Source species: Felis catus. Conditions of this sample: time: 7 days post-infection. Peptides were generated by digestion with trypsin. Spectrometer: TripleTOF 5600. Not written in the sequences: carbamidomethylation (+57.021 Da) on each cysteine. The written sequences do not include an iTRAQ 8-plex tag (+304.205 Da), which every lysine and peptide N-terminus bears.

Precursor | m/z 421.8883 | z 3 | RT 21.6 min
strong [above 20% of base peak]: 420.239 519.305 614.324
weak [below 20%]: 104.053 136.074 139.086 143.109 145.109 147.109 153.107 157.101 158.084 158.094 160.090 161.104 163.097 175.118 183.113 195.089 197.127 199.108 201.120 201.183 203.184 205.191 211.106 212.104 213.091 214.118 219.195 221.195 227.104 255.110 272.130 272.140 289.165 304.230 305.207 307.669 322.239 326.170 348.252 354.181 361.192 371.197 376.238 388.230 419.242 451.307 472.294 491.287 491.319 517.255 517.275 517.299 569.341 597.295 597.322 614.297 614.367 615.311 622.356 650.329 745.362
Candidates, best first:
- DVMPEVNR [almost certain]
Precursor mass error: -13.0 ppm | Share of listed intensity explained: 71% | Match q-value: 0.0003 | From protein: Glucose-6-phosphate isomerase (GPI, A0ABI7XMM7) | Residues: 197-204
Explained peaks: b1 = 420.239; b2 = 519.305; y5 = 614.324; internal PE = 227.104; y3 = 388.230; y4 = 517.275; internal PE-CO = 199.108; y1 = 175.118; a2 = 491.319; imm(M) = 104.053; y5-NH3 = 597.295; internal PEV = 326.170; y2-NH3 = 272.130; y3-NH3 = 371.197; y2 = 289.165; y1-NH3 = 158.094; a3 = 622.356; y5^2 = 307.669; y6 = 745.362; internal VN = 214.118